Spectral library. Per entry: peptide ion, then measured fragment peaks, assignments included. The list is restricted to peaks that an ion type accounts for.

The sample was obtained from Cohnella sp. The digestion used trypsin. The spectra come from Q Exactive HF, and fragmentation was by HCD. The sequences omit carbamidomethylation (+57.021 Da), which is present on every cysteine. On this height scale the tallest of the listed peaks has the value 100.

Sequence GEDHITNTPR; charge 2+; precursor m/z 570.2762
419.731	43	y7++
439.158	36	b4
477.244	39	y8++
487.258	21	y4
552.250	27	b5
561.281	31	precursor-H2O++
588.305	100	y5
701.390	81	y6
Confidence: very high, 99%

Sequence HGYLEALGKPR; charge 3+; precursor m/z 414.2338
102.055	23	immonium E
110.072	40	immonium H
136.076	23	immonium Y
158.095	7	y1-NH3
175.120	33	y1
229.150	11	y4++
272.172	22	y2
285.690	11	y5++
321.211	12	y6++
358.151	16	b3
457.287	100	y4
471.238	12	b4
570.373	23	y5
600.277	41	b5
671.319	31	b6
Confidence: very high, 99%

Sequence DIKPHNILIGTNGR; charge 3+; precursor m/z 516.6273
110.072	17	immonium H
175.120	48	y1
201.124	76	a2
229.119	25	b2
353.186	64	b6++
409.731	45	b7++
504.253	100	y5
591.323	14	b5
617.338	93	y6
660.382	11	y12++
705.369	13	b6
730.422	56	y7
Confidence: very high, 99%